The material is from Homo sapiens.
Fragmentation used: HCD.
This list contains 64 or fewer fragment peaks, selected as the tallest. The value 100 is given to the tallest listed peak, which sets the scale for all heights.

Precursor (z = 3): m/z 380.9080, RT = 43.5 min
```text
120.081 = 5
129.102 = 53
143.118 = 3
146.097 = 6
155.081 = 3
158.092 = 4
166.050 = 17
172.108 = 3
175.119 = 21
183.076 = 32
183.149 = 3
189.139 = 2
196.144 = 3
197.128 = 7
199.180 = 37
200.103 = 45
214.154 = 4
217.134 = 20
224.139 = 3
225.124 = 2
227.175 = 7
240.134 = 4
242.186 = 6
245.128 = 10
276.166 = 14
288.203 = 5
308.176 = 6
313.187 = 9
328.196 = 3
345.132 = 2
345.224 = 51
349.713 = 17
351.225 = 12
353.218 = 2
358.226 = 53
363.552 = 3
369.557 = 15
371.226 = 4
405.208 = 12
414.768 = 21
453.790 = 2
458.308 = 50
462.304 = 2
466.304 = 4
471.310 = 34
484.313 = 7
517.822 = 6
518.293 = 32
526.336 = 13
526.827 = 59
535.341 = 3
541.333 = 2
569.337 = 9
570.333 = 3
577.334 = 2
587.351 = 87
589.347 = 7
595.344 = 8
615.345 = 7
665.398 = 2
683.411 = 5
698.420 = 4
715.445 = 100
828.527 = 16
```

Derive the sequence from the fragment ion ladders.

Precursor m/z 380.9080, charge 3+, neutral mass 1139.702 Da.

y series read C-terminus first; origin at water plus a proton (19.018):
y1 175.119: +156.101 = R
y2 288.203: +113.084 = L/I
y3 345.224: +57.021 = G
y4 458.308: +113.084 = L/I
y5 587.351: +129.043 = E
y6 715.445: +128.094 = K
y7 828.527: +113.082 = L/I
From the last y ion to the whole peptide (MH+): 312.18 = tentatively R + R

b fragments, read from the N-terminus, starting with one proton (1.007):
b2 200.103: +199.096 = perhaps A + Q (order unknown)
b3 313.187: +113.084 = L/I
b 683.411: +370.224 = a gap that this step does not resolve

Sequence with mass gaps: [gap 199.096]LLKELGLR. Read L as L or I.

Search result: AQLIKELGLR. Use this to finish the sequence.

AQ accounts for the 199.096 gap (calc. 199.096).
Calculated mass 1139.703 Da; observed 1139.702 Da.

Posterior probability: 99%
Peaks accounted for: 158.092 [y1-NH3], 172.108 [a2], 175.119 [y1], 183.076 [b2-NH3], 199.180 [internal-LI-CO], 200.103 [b2], 227.175 [internal-LI], 242.186 [internal-IK], 288.203 [y2], 313.187 [b3], 328.196 [y3-NH3], 345.224 [y3], 349.713 [y6-NH3²⁺], 353.218 [internal-IKE-H2O], 358.226 [y6²⁺], 371.226 [internal-IKE], 414.768 [y7²⁺], 458.308 [y4], 462.304 [y8-H2O²⁺], 471.310 [y8²⁺], 484.313 [internal-LIKE], 526.336 [y9-H2O²⁺], 526.827 [y9-NH3²⁺], 535.341 [y9²⁺], 569.337 [y5-H2O], 587.351 [y5], 665.398 [b6-H2O], 683.411 [b6], 698.420 [y6-NH3], 715.445 [y6], 828.527 [y7]